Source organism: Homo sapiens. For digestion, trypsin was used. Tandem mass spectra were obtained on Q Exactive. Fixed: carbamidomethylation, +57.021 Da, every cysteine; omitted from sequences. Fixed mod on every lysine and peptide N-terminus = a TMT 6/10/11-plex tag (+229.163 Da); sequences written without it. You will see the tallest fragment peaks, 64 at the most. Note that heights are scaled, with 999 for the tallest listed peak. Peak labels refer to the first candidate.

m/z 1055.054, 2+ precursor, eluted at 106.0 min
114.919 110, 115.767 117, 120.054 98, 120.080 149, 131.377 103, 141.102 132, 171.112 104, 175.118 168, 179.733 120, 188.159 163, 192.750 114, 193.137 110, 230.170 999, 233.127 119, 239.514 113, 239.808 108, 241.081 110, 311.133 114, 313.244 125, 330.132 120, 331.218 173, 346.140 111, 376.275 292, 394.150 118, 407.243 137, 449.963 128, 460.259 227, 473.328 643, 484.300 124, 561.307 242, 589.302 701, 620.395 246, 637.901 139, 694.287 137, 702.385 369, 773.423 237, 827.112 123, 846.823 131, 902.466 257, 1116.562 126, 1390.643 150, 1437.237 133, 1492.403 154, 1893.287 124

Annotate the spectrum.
{"F immonium": 120.080, "cleaved tag": 230.170, "b1": 331.218, "y1": 376.275, "b2": 460.259, "y2": 473.328, "a3": 561.307, "b3": 589.302, "y3": 620.395, "b4": 702.385, "b5": 773.423, "b6": 902.466, "b10": 1390.643}

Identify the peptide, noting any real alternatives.
TEEIAEEEETVFPK (prob. 0.99)

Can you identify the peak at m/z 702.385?
m/z 702.385 is labelled b4, which refers to the first 4 residues (TEEI), charge 1+.